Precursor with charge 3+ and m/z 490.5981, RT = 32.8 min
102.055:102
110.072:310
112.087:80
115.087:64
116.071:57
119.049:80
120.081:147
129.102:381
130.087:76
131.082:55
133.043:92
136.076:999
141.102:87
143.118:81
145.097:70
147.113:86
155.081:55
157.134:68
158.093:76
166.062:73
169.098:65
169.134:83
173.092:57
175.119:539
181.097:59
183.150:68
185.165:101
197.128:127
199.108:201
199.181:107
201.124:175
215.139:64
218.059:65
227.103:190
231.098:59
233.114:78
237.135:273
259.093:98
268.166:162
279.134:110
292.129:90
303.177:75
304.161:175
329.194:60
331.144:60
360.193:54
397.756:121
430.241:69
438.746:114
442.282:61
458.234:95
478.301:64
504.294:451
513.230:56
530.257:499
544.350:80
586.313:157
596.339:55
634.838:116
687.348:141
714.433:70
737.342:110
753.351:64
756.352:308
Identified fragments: 175.119 y1 +R; 304.161 y2 +E; 530.257 y4 +PE; 756.352 y6 +PE; 237.135 b2 +VH; 504.294 b5 +PVA; 714.433 b7 +PL; 158.093 y1-17; 513.230 y4-17; 268.166 int PVA; 478.301 int PVAPL; 102.055 Imm-E; 110.072 Imm-H; 112.087 Imm-R-17
Candidate: VHPVAPLPEPEER [very strong, 99%]
Mods: none; Calculated mass: 1468.7674 Da; Matched intensity: 36%; Cleavages seen: 6 of 12; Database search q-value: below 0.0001; Observed mass: 1468.772 Da

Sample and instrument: The analysed material came from Streptomyces peucetius subsp. caesius. Cleavage enzyme: trypsin. Data were collected with HCD fragmentation on Q Exactive HF.